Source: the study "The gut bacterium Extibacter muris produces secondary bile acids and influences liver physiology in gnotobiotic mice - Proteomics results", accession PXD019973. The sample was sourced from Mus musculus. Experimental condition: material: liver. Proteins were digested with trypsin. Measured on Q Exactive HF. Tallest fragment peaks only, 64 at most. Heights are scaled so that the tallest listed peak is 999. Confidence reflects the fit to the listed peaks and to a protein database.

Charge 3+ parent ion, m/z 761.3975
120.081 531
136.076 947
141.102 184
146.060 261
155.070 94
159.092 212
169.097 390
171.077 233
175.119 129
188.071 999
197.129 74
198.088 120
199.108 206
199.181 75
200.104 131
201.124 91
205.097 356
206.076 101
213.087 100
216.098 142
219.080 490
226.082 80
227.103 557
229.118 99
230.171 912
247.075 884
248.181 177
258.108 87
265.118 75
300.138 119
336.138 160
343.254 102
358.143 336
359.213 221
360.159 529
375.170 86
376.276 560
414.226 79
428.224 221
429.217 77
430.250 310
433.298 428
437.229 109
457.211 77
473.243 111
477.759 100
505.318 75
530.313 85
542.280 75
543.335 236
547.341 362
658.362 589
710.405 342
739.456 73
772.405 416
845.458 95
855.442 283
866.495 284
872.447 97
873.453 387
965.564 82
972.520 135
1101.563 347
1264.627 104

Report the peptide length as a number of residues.
It contains 19 residues.

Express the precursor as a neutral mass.
That works out to 2281.171 Da: (m/z − 1.00728) × 3.

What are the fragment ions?
136.076: Imm-Y
230.171: tag ion
247.075: b2
376.276: y1
360.159: b3
219.080: a2
433.298: y2
547.341: y3
710.405: y4
358.143: int PEM
866.495: y6
473.243: b4
375.170: int MVGS
530.313: y3-17
965.564: y7
457.211: int PEMV

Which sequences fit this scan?
DMIILPEMVGSMVGVYNGK[TMT6plex], probability 99%

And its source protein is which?
Small ribosomal subunit protein uS19 (Rps15, P62843), residues 82 to 100.

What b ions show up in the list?
b2, b3 and b4.

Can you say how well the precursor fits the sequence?
Calculated m/z 761.3981 implies an error of -0.7 ppm.